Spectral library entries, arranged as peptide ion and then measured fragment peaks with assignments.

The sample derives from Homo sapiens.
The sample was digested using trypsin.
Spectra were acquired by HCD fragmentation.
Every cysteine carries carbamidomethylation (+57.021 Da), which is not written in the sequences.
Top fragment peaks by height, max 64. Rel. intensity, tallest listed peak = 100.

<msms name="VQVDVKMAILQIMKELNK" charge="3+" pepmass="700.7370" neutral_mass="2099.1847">
<mz>117.1027 129.1027 130.0862 147.1131 194.0814 200.1398 211.1081 228.1348 228.1707 242.1506 261.1565 327.2027 374.2399 442.2235 444.2662 485.2694 493.2814 493.7760 502.2750 503.2845 541.3026 557.3574 558.8308 573.3083 613.3529 615.3641 625.0249 631.3799 644.3437 661.7123 662.0420 668.0446 689.0557 716.4053 744.4102 757.4268 762.4184 780.4585 780.9583 829.9925 830.4902 857.4803 864.4818 870.5146 871.4763 875.5034 878.9891 887.5057 928.5248 929.0247 937.0363 984.5565 986.5424 992.5574 993.0616 998.5651 1003.5613 1097.6428 1099.6312 1116.6516 1229.7367 1300.7676 1431.8145 1432.8043</mz>
<intensity>27 40 6 12 7 11 32 100 6 10 18 10 12 10 11 6 7 7 9 19 10 9 9 7 5 7 11 19 11 7 18 6 8 8 6 11 37 16 19 13 17 6 8 9 14 33 5 26 6 8 51 20 16 6 11 6 21 7 5 18 9 9 8 9</intensity>
<annotation>"" "y1-H2O" "y1-NH3" "y1" "" "a2" "b2-NH3" "b2" "internal VK" "internal LQ" "y2" "b3" "y3" "" "internal KMAI" "y4-H2O" "y8-H2O++" "y8-NH3++" "" "y4" "b5" "" "y9++" "" "b11++" "y10++" "y16+++" "y5" "" "" "" "" "" "y12++" "y6-H2O" "" "y6" "y13++" "y13++ isotope" "y14++" "y14++ isotope" "" "" "" "b8" "y7" "y15-NH3++" "y15++" "y16-NH3++" "y16-NH3++ isotope" "y16++" "b9" "y8-NH3" "y17-NH3++" "y17-NH3++ isotope" "" "y8" "b10" "y9-NH3" "y9" "y10" "y11" "y12" ""</annotation>
</msms>
ID confidence: secure

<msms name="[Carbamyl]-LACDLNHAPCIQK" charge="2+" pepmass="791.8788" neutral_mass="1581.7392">
<mz>101.0714 110.0717 115.0870 129.1026 130.0866 133.0434 136.0760 147.1131 157.0975 157.1339 175.1193 185.1288 209.1039 228.1347 230.0965 232.0757 239.1509 240.1350 242.1504 245.1615 246.1275 252.1098 256.0933 257.1615 258.0912 258.1455 274.1406 275.1722 276.0656 291.1672 323.1473 329.1288 347.1027 371.1756 388.2563 389.1501 395.1569 428.1974 442.2127 460.1868 486.1662 499.2343 503.1933 548.2875 551.2565 612.2594 628.3140 640.2531 645.3406 683.2952 694.2632 711.2902 716.3779 782.3278 824.3741 839.3860 850.3459 853.4395 867.3751 895.4122 921.3881 938.4182 967.4813 1039.4149</mz>
<intensity>11 24 6 100 26 36 14 33 43 11 12 10 8 25 6 10 11 15 7 8 6 11 8 33 25 50 11 24 30 7 11 12 37 23 15 9 6 6 8 15 7 13 16 11 9 6 10 9 89 11 5 30 31 18 11 5 8 13 11 19 9 13 10 6</intensity>
<annotation>"Imm-Q" "Imm-H" "" "a1" "y1-NH3" "Imm-C(cam)" "" "y1" "b1" "" "" "" "internal HA" "b2" "internal PC-CO" "internal AC" "" "" "internal IQ" "" "" "internal NH" "" "y2-H2O" "internal PC" "y2-NH3" "" "y2" "internal CD" "" "internal NHA" "internal APC" "internal ACD" "internal PCI" "y3" "internal CDL" "" "" "internal APCI" "internal ACDL" "" "internal PCIQ" "b4" "y4" "" "" "y5-NH3" "" "y5" "" "" "" "y6" "" "" "a7" "b7-NH3" "y7" "b7" "" "b8-NH3" "b8" "y8" ""</annotation>
</msms>
ID confidence: secure